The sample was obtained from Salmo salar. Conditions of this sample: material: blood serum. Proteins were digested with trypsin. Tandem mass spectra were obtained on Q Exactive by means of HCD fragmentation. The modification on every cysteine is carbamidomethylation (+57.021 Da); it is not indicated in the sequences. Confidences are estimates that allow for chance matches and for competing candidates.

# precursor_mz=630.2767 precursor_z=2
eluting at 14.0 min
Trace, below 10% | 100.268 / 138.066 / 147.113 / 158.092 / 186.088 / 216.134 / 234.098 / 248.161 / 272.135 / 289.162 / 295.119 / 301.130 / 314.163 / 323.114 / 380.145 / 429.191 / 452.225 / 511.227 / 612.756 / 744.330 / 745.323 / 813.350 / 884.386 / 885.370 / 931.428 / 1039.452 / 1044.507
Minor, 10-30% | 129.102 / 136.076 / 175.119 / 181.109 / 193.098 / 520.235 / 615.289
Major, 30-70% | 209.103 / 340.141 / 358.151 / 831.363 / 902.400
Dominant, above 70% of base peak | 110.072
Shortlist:
  GYHASEYYNR (very strong, 99%)
Mods: none
Formula: C56H74N16O18
Precursor mass error: +1.7 ppm
Intensity explained: 87%
Backbone bonds with an ion: 8 of 9
Source protein: Alpha-1,4 glucan phosphorylase (pygma, A0A1S3L2W8)
Taxon: Salmo salar
Annotation: y1 (175.119); y2 (289.162); y3 (452.225); y4 (615.289); y5 (744.330); y6 (831.363); y7 (902.400); y8 (1039.452); y8++ (520.235); b3 (358.151); b4 (429.191); y1-NH3 (158.092); y2-NH3 (272.135); y6-H2O (813.350); y7-H2O (884.386); y7-NH3 (885.370); y8-H2O++ (511.227); b3-H2O (340.141); a2 (193.098); internal HA-CO (181.109); internal HA (209.103); internal YH (301.130); internal SEY (380.145); imm H (110.072); imm Y (136.076)